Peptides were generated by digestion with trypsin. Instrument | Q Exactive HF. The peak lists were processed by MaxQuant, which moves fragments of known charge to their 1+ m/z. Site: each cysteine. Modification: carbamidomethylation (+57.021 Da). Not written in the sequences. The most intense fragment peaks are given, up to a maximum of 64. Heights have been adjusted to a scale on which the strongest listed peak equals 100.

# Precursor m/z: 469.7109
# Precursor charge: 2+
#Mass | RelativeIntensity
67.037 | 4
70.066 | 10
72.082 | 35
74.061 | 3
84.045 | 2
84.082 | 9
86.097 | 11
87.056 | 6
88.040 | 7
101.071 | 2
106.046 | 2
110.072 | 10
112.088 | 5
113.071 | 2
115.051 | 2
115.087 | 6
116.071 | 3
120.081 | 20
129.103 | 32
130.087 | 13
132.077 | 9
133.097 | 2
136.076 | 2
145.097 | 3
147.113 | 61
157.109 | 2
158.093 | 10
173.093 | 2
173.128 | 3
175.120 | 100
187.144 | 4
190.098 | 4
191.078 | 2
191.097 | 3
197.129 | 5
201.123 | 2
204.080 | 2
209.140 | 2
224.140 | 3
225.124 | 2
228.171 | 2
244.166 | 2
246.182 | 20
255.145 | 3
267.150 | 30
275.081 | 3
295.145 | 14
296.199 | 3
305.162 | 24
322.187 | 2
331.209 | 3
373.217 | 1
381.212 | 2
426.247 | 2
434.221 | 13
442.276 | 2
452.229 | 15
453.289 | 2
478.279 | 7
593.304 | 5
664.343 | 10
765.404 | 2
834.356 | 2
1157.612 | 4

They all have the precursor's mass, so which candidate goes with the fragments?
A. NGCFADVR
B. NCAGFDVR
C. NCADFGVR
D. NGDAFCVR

Pick C, NCADFGVR. Matches among the b and y ions: 1 for A, 4 for B, 6 for C and 2 for D.

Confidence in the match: confident, 98%
Peak identities: {"y1": 175.120, "immonium V": 72.082, "immonium F": 120.081, "y1-NH3": 158.093, "y6": 664.343, "immonium D": 88.040, "y4": 478.279, "a1": 87.056, "y5": 593.304, "immonium R-NH3": 112.088, "y3": 331.209, "b2": 275.081, "y1-H2O": 157.109}